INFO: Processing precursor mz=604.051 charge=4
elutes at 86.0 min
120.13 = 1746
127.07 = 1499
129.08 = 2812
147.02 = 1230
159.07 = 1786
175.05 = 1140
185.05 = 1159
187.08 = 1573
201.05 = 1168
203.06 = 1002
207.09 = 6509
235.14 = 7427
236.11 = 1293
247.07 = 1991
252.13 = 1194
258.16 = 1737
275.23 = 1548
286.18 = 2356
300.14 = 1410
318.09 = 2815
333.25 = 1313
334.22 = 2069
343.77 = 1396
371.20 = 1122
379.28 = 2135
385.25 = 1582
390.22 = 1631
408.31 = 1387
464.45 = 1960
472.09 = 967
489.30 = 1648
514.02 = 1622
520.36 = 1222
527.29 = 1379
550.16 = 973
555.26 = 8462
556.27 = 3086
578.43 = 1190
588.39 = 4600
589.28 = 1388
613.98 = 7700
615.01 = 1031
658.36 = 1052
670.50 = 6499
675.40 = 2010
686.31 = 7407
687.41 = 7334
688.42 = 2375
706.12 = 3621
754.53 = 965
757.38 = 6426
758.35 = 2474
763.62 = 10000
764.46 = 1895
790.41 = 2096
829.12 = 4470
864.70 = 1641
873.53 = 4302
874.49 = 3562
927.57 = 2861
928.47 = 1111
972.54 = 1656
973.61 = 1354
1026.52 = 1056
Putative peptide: HNVGFMAMDAIAEVHDFGPVKK - confident, 99%
Mods: none | Calculated mass: 2412.1719 Da | Matched intensity: 56% | Source protein: Peptidyl-tRNA hydrolase (pth, A0A147HVP2) | Precursor neutral mass: 2412.175 Da | Order not fixed by the main ion series: H1-N2, V3-G4, F17-V20
Peaks accounted for:
147.02	y1
275.23	y2
675.40	y6
790.41	y7
927.57	y8
464.45	y8(2+)
1026.52	y9
514.02	y9(2+)
578.43	y10(2+)
613.98	y11(2+)
670.50	y12(2+)
706.12	y13(2+)
763.62	y14(2+)
829.12	y15(2+)
864.70	y16(2+)
252.13	b2
408.31	b4
555.26	b5
686.31	b6
343.77	b6(2+)
757.38	b7
379.28	b7(2+)
129.08	y1-18
258.16	y2-17
390.22	b4-18
527.29	a5
658.36	y6-17 or a6
120.13	imm F
556.27	b5+i
758.35	b7+i
928.47	y8+i

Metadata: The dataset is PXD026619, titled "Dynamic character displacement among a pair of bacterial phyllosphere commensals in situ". The study covers Rhizobium sp. Leaf68 and Sphingomonas sp. Leaf257. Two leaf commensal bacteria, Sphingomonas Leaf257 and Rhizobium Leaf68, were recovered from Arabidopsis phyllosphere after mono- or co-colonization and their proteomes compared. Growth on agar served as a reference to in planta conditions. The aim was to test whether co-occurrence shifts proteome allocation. The proteins had been digested by trypsin. Fragment spectra were generated by HCD and measured on Orbitrap Fusion. Fragment masses are of low resolution, good to about 0.5 m/z.